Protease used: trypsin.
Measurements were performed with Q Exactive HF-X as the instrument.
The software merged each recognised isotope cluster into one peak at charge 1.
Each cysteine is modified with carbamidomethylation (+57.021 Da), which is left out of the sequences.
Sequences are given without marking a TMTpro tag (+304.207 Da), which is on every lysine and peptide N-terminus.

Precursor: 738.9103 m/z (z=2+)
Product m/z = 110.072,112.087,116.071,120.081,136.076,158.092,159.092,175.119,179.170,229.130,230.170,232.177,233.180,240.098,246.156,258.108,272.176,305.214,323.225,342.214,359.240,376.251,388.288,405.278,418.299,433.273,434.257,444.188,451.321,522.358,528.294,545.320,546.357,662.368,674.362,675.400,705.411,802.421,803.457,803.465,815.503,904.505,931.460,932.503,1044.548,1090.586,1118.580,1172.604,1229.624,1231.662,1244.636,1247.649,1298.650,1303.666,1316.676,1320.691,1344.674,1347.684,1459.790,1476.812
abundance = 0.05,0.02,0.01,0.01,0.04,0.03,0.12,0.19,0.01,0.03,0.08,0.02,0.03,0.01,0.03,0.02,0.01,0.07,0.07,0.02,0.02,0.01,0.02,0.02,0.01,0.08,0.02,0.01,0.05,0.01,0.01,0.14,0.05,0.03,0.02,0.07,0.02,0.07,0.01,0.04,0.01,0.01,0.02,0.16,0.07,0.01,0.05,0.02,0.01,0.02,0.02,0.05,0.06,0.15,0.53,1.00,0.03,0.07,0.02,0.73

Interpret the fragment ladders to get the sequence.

Converting the precursor at m/z 738.9103 (2+) to neutral mass gives 1475.806 Da.

For the y series, read from the C-terminus and start from water plus a proton (19.018):
y1 175.119: +156.101 = R
y2 246.156: +71.037 = A
y3 359.240: +113.084 = L/I
y4 545.320: +186.080 = W
y5 674.362: +129.042 = E
y6 802.421: +128.059 = Q
y7 931.460: +129.039 = E
y8 1044.548: +113.088 = L/I
Taking the last y ion from MH+ leaves 432.27 = Q with the terminal +304.21

The b ions, taken from the N-terminus, build up from a proton (1.007):
b1 433.273: +432.266 = Q with the terminal +304.21
b2 546.357: +113.084 = L/I
b3 675.400: +129.043 = E
b4 803.457: +128.057 = Q
b5 932.503: +129.046 = E
b6 1118.580: +186.077 = W
b7 1231.662: +113.082 = L/I
Gap from the last b ion to MH+ - H2O: 227.14 = possibly A + R, or L/I + N, or Q + V

The matching sequence is QLEQEWLAR, which has a calculated mass of 1475.806 Da. Note that the steps do not separate L from I.

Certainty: 99%
Interpreted peaks:
Imm-R-NH3 112.087
y1-NH3 158.092
Imm-W 159.092
y1 175.119
y2-NH3 229.130
y2 246.156
intact tag 305.214
y3-NH3 342.214
y3 359.240
a1 405.278
b1 433.273
internal QEW 444.188
y4-NH3 528.294
y4 545.320
b2 546.357
y5 674.362
b3 675.400
y6 802.421
b4 803.457
a5 904.505
y7 931.460
b5 932.503
y8 1044.548
a6 1090.586
b6 1118.580
b7 1231.662
p 1476.812